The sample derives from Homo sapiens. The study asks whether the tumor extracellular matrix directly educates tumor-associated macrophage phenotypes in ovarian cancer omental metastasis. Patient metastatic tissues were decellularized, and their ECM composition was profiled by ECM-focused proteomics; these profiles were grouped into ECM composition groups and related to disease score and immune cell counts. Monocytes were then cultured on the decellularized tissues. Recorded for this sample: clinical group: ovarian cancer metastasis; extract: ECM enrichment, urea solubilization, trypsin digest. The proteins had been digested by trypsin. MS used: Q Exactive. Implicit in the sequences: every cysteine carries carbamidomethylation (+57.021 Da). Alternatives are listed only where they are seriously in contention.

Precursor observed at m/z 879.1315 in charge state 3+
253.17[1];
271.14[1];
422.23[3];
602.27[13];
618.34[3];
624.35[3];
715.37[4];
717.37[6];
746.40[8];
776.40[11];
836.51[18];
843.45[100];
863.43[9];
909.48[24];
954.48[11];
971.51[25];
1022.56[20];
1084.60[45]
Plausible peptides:
  LRPEQLGDICVGNVLQPGAGAIMAR (confidence 90%)
Modified residues: only the fixed ones | Chemical formula: C112H191N35O34S2 | Theoretical neutral mass: 2634.3734 Da | Precursor mass error: -0.3 ppm | Intensity explained: 84% | Organism: Homo sapiens | Peptide ends: one end was not made by the enzyme | Residues whose order the peaks leave open: L1-Q5, L6-D8, C10-V14, G18-A19, G20-R25
Matched peaks:
- 618.34: y6
- 746.40: y8 +GA
- 843.45: y9 +P
- 422.23: y9++
- 971.51: y10 +Q
- 1084.60: y11 +L
- 624.35: b5
- 909.48: b8 +LGD
- 1022.56: b9 +I
- 776.40: b14++
- 954.48: y10-NH3
- 253.17: b2-NH3
- 271.14: VGN internal